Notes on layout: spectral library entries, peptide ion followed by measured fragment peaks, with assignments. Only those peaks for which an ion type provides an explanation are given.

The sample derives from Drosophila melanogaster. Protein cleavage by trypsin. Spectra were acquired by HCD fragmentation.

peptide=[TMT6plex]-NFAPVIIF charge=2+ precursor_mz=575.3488
120.0810 445 imm. F
166.0863 108 y1
169.1334 68 int(PV-CO)
197.1285 42 int(PV)
230.1704 463 tag ion
316.2182 100 a1
344.2126 381 b1
463.2867 216 a2
491.2813 780 b2
534.3240 162 a3
545.2913 39 b3-NH3
562.3188 999 b3
659.3717 247 b4
730.4462 187 a5
758.4402 278 b5
ID confidence: very high, 98%

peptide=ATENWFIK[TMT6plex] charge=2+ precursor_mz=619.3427
120.0810 236 imm. F
145.0974 155 a2
155.0818 229 b2-H2O
159.0920 423 imm. W
173.0924 150 b2
203.1031 55 int(TE-CO)
213.0873 47 int(TE-H2O)
226.0826 136 int(EN-H2O)
230.1704 416 tag ion
231.0980 100 int(TE)
233.1653 86 int(FI-CO)
244.0932 130 int(EN)
261.1602 108 int(FI)
273.1350 124 int(NW-CO)
284.1245 155 b3-H2O
301.1300 69 int(NW)
345.1411 70 int(TEN)
376.2765 999 y1
489.3610 838 y2
636.4299 818 y3
822.5096 167 y4
936.5527 52 y5
ID confidence: very high, 99%

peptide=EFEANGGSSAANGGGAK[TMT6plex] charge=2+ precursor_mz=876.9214
120.0810 300 imm. F
172.0720 116 int(NG)
183.0767 102 int(EA-H2O)
201.0873 175 int(EA)
230.1705 517 tag ion
249.1237 729 a2
259.1081 432 b2-H2O
277.1187 435 b2
348.1559 73 int(FEA)
376.2763 601 y1
388.1509 310 b3-H2O
406.1615 173 b3
447.3137 238 y2
459.1878 82 b4-H2O
504.3352 355 y3
561.3569 431 y4
618.3782 999 y5
630.2529 76 b6-H2O
715.3948 193 y6-NH3
732.4214 816 y6
786.4323 148 y7-NH3
803.4588 737 y7
857.4690 68 y8-NH3
874.4957 390 y8
944.5010 75 y9-NH3
961.5281 369 y9
1048.5602 202 y10
1105.5813 198 y11
1162.6031 308 y12
1259.6188 69 y13-NH3
1276.6455 147 y13
ID confidence: very high, 99%

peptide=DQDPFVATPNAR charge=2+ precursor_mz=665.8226
120.0809 326 imm. F
175.1191 280 y1
185.0922 109 int(DP-CO)
212.1031 175 int(PN)
213.0872 136 int(DP)
217.1337 703 int(PF-CO)
226.0824 88 b2-H2O
227.0664 255 b2-NH3
244.0930 331 b2
245.1287 543 int(PF)
246.1562 96 y2
283.1403 126 int(PNA)
342.0934 173 b3-NH3
343.1732 97 y3-NH3
344.1973 149 int(PFV)
359.1200 184 b3
360.1558 142 int(DPF)
415.2337 80 int(PFVA)
439.1466 70 b4-NH3
440.2257 422 y4-NH3
457.2523 459 y4
541.2734 74 y5-NH3
558.2999 290 y5
611.3263 98 y6-H2O
629.3372 999 y6
728.4056 702 y7
875.4744 431 y8
972.5272 800 y9
1087.5535 64 y10
ID confidence: very high, 99%